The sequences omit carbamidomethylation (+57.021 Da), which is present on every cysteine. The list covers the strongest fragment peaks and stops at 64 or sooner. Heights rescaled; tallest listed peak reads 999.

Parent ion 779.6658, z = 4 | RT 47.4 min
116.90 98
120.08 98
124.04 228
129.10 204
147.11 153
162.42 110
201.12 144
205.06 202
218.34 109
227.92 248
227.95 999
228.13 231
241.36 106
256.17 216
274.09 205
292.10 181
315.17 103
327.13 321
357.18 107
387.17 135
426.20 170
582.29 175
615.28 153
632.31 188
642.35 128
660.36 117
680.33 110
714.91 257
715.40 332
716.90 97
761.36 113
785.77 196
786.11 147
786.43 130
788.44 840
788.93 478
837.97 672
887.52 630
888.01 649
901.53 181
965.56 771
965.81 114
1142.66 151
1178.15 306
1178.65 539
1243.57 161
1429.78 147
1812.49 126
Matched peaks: y1 147.11, y6 660.36, y7 788.44, y8 901.53, y13²⁺ 714.91, y15²⁺ 837.97, y16²⁺ 887.52, y18²⁺ 965.56, y22²⁺ 1178.15, y22³⁺ 785.77, b2 205.06, b3 292.10, b6 632.31, b7 761.36, b12 1243.57, y1-H2O 129.10, y6-H2O 642.35, b3-H2O 274.09, b4-H2O 387.17, b6-NH3 615.28, SL internal 201.12, LN internal 228.13, VGV internal 256.17, SLN internal 315.17, PDN internal 327.13, NLE internal 357.18, PDNV internal 426.20, PDNVGV internal 582.29, immonium F 120.08, y22²⁺ 13C 1178.65
Ranking:
- GM[Oxidation]SLNLEPDNVGVVVFGNDKLIKEGDIVK | highly likely
Mods: oxidation on M2 | Calculated mass: 3114.6271 Da | Bond coverage: 13 of 28 | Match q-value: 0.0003 | Protein: ATP synthase subunit alpha (Atp5a1, G5BL81) | Position in protein: 104-132 | Neutral mass: 3114.634 Da | Order not shown by the fragments: G1-M2, L4-L6, P8-V11, V15-F16, G17-L21, E24-V28

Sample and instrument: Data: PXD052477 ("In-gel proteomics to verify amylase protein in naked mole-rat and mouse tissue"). Organisms in this study: Mus musculus and Heterocephalus glaber. Sample conditions: extract: in-gel tryptic digest. The digest was prepared with trypsin. Spectra from Orbitrap Exploris 480, fragmentation method HCD.